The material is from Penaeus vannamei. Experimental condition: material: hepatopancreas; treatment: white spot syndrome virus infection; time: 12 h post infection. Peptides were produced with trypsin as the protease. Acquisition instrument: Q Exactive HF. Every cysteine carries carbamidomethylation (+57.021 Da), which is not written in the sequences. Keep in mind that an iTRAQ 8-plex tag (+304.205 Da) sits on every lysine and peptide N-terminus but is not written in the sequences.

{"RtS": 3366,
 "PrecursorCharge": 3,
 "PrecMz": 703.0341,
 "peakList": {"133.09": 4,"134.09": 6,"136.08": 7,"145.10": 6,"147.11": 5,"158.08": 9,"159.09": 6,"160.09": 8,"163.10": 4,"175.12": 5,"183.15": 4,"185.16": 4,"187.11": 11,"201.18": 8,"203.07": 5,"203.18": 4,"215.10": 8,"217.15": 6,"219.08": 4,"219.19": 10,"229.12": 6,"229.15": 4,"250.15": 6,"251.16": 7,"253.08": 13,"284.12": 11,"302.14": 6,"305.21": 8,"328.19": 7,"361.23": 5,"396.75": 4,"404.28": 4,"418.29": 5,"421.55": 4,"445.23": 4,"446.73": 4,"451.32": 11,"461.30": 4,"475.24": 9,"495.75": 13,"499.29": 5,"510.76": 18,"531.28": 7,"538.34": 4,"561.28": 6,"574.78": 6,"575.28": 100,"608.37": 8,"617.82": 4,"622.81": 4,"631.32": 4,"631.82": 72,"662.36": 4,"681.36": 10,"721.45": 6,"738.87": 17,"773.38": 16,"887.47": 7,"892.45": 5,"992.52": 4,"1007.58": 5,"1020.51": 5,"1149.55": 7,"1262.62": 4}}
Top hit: GHYTEGAELVDSVLDVV, probability 99%
Calculated mass: 2106.0788 Da | Precursor mass error: +0.8 ppm | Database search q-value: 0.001 | Observed mass: 2106.080 Da | Cleavage: one end was not made by the enzyme | Order not fixed by the main ion series: G1-H2, T4-E5, S12-D15
Fragment assignments:
* 136.08 = immonium Y
* 187.11 = internal SV
* 203.07 = internal DS
* 215.10 = internal VD
* 217.15 = y2
* 229.12 = internal LD
* 250.15 = b2++
* 284.12 = internal VDS-H2O
* 302.14 = internal VDS
* 328.19 = internal LVD
* 446.73 = b5++
* 475.24 = b6++
* 499.29 = b2
* 510.76 = b7++
* 575.28 = b8++
* 622.81 = b9-H2O++
* 631.82 = b9++
* 662.36 = b3
* 681.36 = b10++
* 738.87 = b11++
* 773.38 = b12-H2O++
* 892.45 = b5
* 1020.51 = b7
* 1149.55 = b8
* 1262.62 = b9